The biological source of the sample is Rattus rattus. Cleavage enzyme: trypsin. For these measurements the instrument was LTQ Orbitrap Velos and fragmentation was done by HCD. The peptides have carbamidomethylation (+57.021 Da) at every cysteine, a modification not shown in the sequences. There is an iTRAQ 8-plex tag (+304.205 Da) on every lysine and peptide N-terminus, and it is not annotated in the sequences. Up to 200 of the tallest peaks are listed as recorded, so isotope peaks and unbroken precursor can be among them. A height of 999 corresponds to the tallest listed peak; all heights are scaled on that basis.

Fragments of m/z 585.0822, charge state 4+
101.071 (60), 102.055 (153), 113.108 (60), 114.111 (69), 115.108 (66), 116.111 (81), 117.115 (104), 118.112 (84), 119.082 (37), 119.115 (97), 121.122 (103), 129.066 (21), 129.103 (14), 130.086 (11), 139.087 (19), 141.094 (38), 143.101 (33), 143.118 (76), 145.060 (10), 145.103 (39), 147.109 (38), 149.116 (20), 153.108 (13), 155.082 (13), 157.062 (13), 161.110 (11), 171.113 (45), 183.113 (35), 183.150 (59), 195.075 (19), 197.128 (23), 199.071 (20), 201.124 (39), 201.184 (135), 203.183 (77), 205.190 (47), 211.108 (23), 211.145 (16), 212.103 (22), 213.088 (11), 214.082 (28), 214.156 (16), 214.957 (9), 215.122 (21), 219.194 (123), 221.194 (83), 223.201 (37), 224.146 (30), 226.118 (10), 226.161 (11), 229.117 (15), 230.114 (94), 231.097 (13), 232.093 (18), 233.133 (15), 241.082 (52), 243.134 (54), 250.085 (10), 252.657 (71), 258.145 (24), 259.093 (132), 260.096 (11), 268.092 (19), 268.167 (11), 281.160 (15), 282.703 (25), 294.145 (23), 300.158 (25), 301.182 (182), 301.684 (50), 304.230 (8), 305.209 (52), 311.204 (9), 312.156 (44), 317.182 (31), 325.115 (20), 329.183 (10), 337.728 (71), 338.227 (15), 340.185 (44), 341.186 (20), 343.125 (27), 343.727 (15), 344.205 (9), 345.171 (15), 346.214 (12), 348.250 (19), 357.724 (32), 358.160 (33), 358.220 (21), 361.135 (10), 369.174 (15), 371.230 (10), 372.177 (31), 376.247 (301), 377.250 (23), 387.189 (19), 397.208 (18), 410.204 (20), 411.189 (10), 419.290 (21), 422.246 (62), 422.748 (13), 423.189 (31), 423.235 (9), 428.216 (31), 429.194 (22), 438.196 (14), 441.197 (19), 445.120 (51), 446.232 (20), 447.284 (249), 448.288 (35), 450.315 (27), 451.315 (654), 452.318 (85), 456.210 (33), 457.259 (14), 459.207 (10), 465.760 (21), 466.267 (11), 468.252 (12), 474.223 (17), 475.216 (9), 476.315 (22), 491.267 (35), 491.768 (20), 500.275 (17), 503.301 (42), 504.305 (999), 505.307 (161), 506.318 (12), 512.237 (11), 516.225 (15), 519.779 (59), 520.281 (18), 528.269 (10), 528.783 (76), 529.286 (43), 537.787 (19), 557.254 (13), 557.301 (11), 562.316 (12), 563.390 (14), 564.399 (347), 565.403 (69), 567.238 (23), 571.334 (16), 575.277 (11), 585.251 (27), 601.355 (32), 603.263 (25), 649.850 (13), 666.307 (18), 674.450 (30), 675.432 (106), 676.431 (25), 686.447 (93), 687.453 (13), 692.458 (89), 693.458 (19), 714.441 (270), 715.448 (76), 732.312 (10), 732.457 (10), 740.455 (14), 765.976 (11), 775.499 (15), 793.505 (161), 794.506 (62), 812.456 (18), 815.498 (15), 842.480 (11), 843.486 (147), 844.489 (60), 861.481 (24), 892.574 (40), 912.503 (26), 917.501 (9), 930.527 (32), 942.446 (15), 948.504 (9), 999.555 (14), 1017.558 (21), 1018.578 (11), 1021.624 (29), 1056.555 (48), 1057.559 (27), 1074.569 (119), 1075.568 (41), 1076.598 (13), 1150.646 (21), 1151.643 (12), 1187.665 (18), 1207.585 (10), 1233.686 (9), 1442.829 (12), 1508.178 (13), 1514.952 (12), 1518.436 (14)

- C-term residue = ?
  Residue: lysine (K).

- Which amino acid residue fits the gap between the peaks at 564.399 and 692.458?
  The two peaks differ by 128.059; this matches glutamine (Q), residue mass 128.059.

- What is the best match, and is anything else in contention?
  AAGPLESSGIEEVTQLK (99%)

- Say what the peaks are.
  {"504.305": "b(3)", "451.315": "y(1)", "564.399": "y(2)", "376.247": "b(1)", "714.441": "b(5)", "447.284": "b(2)", "793.505": "y(4)", "505.307": "b(3) M+1", "102.055": "imm E", "843.486": "b(6)", "259.093": "EE internal", "1074.569": "b(9)", "675.432": "y(3)-NH3", "117.115": "reporter", "121.122": "reporter", "119.115": "reporter", "230.114": "TQ internal", "686.447": "a(5)", "692.458": "y(3)", "452.318": "y(1) M+1", "118.112": "reporter", "116.111": "reporter", "715.448": "b(5) M+1", "143.118": "GI-CO internal", "565.403": "y(2) M+1", "114.111": "reporter", "115.108": "reporter", "794.506": "y(4) M+1", "101.071": "imm Q", "844.489": "b(6) M+1", "113.108": "reporter", "183.150": "PL-CO internal", "243.134": "LE internal", "305.209": "cleaved tag", "241.082": "EE-H2O internal", "1056.555": "b(9)-H2O", "171.113": "GI internal", "340.185": "PLE internal", "1075.568": "b(9) M+1", "892.574": "y(5)", "201.124": "VT internal", "491.267": "y(16)++++", "183.113": "VT-H2O internal", "448.288": "b(2) M+1", "358.160": "EEV internal", "601.355": "b(4)", "930.527": "b(7)", "372.177": "IEE internal", "674.450": "y(3)-H2O", "1021.624": "y(6)", "214.082": "SSG-H2O internal", "1057.559": "b(9)-H2O M+1", "912.503": "b(7)-H2O", "282.703": "y(2)++", "300.158": "GIE internal", "676.431": "y(3)-NH3 M+1", "258.145": "SGI internal", "211.108": "EV-H2O internal", "377.250": "b(1) M+1", "476.315": "a(3)", "212.103": "TQ-H2O internal", "429.194": "GIEE internal", "419.290": "a(2)", "1150.646": "y(7)", "129.066": "AG internal", "1017.558": "b(8)", "341.186": "PLE internal M+1", "348.250": "a(1)", "693.458": "y(3) M+1", "387.189": "SGIE internal", "1187.665": "b(10)", "397.208": "GPLE internal", "232.093": "SSG internal", "211.145": "PL internal", "775.499": "y(4)-H2O", "229.117": "EV internal", "815.498": "a(6)", "345.171": "SSGI internal", "155.082": "GP internal", "231.097": "EE-CO internal", "687.453": "a(5) M+1", "506.318": "b(3) M+2", "1151.643": "y(7) M+1", "226.161": "y(1)++", "260.096": "EE internal M+1", "268.167": "GPL internal", "1018.578": "b(8) M+1", "361.135": "ESSG internal", "329.183": "VTQ internal", "459.207": "EEVT internal", "226.118": "AGP internal", "145.060": "SG internal", "917.501": "y(14)++"}